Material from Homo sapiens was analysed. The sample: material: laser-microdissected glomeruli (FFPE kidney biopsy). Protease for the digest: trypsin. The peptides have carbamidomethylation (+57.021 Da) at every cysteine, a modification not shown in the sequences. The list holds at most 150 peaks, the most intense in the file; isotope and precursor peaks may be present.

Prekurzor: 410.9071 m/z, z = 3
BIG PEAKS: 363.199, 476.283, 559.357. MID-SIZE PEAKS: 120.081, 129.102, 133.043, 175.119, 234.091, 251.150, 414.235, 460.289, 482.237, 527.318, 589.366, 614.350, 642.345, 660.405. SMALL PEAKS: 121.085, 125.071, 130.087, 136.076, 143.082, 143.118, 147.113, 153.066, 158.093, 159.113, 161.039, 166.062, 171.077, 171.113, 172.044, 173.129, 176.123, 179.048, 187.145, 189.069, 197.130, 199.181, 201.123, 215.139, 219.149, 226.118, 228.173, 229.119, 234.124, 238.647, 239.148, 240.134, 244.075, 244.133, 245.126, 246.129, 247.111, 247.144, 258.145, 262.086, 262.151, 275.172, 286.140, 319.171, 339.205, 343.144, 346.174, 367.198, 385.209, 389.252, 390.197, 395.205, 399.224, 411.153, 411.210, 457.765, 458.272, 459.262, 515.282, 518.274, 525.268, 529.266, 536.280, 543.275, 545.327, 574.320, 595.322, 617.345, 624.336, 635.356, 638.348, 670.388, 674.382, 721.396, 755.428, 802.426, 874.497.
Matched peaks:
- y1 +R, 175.12
- y2 +S, 262.15
- y3 +T, 363.20
- y4 +L, 476.28
- y4^2, 238.65
- y5 +I, 589.37
- y8 +DGL, 874.50
- b2 +VE, 229.12
- b5 +KDG, 529.27
- b6 +L, 642.35
- b7 +I, 755.43
- y1-17, 158.09
- y2-17, 245.13
- y3-17, 346.17
- y4-18, 458.27
- y4-17, 459.26
- b3-18, 339.21
- b6-18, 624.34
- a2, 201.12
- a6, 614.35
- DGL internal, 286.14
- DGLI internal, 399.22
- KDGL internal, 414.24
- y1 iso1, 176.12
- y2-17 iso1, 246.13
Assignment: VEKDGLILTSR (confident, 99%)
Molecular formula: C53H95N15O18
Matched intensity: 40%
Bonds covered: 8 of 10
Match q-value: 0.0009
Protein: Parkinson disease protein 7 (PARK7, Q99497)
Organism: Homo sapiens
Neutral mass: 1229.699 Da
Order not shown by the fragments: V1-E2, D4-G5